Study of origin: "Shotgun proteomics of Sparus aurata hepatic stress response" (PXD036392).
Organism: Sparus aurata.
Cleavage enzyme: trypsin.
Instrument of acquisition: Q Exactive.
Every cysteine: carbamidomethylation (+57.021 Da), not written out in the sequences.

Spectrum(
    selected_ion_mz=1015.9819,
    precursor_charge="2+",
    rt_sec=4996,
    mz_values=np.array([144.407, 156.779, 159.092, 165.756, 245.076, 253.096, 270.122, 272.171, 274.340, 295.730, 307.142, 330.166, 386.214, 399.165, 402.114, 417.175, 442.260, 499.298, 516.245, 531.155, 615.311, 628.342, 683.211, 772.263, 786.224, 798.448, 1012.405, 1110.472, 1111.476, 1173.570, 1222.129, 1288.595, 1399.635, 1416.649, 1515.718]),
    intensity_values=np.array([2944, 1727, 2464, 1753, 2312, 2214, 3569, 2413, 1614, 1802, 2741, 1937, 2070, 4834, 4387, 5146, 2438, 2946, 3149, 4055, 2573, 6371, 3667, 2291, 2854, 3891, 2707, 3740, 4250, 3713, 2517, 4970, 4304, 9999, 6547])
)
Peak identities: y2 +PR at 272.171; y3 +N at 386.214; y4 +L at 499.298; y5 +E at 628.342; y7 +AV at 798.448; y10 +CSQ at 1173.570; y11 +D at 1288.595; y12 +Q at 1416.649; y13 +V at 1515.718; b3 +WTE at 417.175; b4 +V at 516.245; b5 +V at 615.311; y12-17 at 1399.635; b2-18 at 270.122; b3-18 at 399.165; int. TEV at 330.166; immonium W at 159.092
Assignment: WTEVVQDCSQAVELNPR (0.99)
Modified residues: only the fixed ones
Formula: C86H135N25O30S
Precursor error: -1.7 ppm
Share of listed intensity explained: 59%
Protein match: Mitochondrial import receptor subunit TOM70 (TOMM70, A0A671WCC5)
Position in protein: 140-156
Taxon: Sparus aurata
Precursor neutral mass: 2029.949 Da